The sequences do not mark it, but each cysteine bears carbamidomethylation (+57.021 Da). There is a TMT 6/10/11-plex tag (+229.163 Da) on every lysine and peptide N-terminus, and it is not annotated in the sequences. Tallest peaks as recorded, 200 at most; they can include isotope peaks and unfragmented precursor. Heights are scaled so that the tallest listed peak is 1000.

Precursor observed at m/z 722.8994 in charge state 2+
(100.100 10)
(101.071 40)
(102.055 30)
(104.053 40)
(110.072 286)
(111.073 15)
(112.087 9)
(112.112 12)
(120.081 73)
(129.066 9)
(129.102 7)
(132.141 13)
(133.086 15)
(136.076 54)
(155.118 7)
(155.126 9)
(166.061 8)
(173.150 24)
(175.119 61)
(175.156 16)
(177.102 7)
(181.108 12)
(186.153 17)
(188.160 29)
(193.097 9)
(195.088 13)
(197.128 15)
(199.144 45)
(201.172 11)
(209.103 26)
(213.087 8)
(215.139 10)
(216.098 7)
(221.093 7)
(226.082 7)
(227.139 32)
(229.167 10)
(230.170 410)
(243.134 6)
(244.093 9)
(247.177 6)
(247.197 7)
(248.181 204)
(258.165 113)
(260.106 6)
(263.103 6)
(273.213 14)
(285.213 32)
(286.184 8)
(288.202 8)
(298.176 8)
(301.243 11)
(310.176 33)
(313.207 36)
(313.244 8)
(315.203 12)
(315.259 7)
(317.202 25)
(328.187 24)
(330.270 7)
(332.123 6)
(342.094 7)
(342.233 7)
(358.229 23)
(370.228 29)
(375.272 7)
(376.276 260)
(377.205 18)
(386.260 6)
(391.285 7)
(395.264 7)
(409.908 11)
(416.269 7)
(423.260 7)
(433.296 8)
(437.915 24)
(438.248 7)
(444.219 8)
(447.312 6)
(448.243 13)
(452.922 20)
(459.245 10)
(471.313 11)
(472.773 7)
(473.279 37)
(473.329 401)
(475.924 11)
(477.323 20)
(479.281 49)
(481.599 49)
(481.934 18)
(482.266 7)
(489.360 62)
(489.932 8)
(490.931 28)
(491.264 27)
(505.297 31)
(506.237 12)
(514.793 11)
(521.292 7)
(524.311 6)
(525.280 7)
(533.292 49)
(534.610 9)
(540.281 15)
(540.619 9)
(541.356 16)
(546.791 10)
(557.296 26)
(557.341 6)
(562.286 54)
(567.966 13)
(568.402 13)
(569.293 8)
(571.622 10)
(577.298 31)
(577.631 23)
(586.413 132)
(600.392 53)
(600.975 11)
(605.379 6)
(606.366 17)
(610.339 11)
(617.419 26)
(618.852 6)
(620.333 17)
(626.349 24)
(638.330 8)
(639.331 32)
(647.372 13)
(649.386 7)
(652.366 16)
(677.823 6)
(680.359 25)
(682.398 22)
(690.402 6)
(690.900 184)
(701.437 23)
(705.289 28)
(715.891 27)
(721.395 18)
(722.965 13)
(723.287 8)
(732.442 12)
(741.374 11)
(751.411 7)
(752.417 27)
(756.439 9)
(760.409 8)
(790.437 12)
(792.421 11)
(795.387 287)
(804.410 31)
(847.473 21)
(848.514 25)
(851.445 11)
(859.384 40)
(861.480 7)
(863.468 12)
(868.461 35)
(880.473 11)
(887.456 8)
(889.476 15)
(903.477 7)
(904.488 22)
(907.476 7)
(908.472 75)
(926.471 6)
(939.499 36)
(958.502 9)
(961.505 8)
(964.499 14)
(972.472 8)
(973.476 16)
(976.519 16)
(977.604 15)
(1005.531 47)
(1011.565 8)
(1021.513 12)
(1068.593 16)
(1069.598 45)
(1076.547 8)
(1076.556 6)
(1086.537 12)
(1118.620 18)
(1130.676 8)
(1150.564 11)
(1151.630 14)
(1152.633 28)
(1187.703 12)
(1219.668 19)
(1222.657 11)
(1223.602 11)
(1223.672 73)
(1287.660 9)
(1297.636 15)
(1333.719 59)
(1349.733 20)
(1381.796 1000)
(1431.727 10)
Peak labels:
- 376.276: y1 +K
- 473.329: y2 +P
- 586.413: y3 +I
- 701.437: y4 +D
- 848.514: y5 +F
- 1011.565: y6 +Y
- 1068.593: y7 +G
- 377.205: b1 +M[Oxidation]
- 859.384: b5
- 972.472: b6 +I
- 568.402: y3-18
- 370.228: b2-64
- 533.292: b3-64
- 680.359: b4-64
- 795.387: b5-64
- 908.472: b6-64
- 1005.531: b7-64
- 569.293: a3
- 690.900: precursor-64^2
- 104.053: immonium M
- 120.081: immonium F
- 136.076: immonium Y
- 230.170: intact tag
Likeliest peptide: M[Oxidation]GYFDIPK [99%]
Theoretical neutral mass: 1443.7838 Da
Share of listed intensity explained: 33%
Bond coverage: 7 of 7
Precursor neutral mass: 1443.784 Da
Stretches of unproven order: none

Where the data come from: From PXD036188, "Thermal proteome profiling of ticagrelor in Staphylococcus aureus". The sample derives from Staphylococcus aureus. Recorded for this sample: tmt mix: ticagrelor doses and temperatures (2D thermal proteome profiling). Proteins were subjected to digestion with trypsin. The instrument in this experiment was Q Exactive.